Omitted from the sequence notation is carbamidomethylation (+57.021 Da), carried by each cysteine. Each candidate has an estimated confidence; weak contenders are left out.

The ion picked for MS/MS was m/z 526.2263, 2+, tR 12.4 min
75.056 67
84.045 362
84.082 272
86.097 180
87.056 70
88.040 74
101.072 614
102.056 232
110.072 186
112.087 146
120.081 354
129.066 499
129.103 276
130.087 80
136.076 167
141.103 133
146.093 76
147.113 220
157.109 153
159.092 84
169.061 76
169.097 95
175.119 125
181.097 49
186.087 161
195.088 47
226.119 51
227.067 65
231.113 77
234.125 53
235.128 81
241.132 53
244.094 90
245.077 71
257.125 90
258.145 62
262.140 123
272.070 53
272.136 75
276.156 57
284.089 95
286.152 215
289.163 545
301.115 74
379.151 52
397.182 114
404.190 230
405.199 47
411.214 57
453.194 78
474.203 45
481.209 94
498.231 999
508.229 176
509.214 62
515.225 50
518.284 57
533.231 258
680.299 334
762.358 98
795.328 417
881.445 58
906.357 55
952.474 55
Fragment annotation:
m/z 175.119: y1+
m/z 289.163: y2+
m/z 404.190: y3+
m/z 533.231: y4+
m/z 680.299: y5+
m/z 795.328: y6+
m/z 129.066: b2+
m/z 257.125: b3+
m/z 157.109: y1-H2O+
m/z 272.136: y2-NH3+
m/z 515.225: y4-H2O+
m/z 906.357: y7-NH3+
m/z 453.194: y7-H2O++
m/z 101.072: a2+
m/z 301.115: int. GQD
m/z 84.045: imm E-H2O
m/z 87.056: imm N
m/z 88.040: imm D
m/z 102.056: imm E
m/z 112.087: imm R-NH3
m/z 120.081: imm F
Sequence: AGQDFEDNR
Posterior probability: 99%
Modifications: none; Chemical formula: C42H62N14O18; Precursor mass error: +1.3 ppm; Explained intensity: 48%; Bonds covered: 7 of 8; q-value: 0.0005; Neutral mass: 1050.438 Da; Stretches of unproven order: A1-G2

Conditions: The proteins were cleaved with trypsin. The data were collected using HCD fragmentation.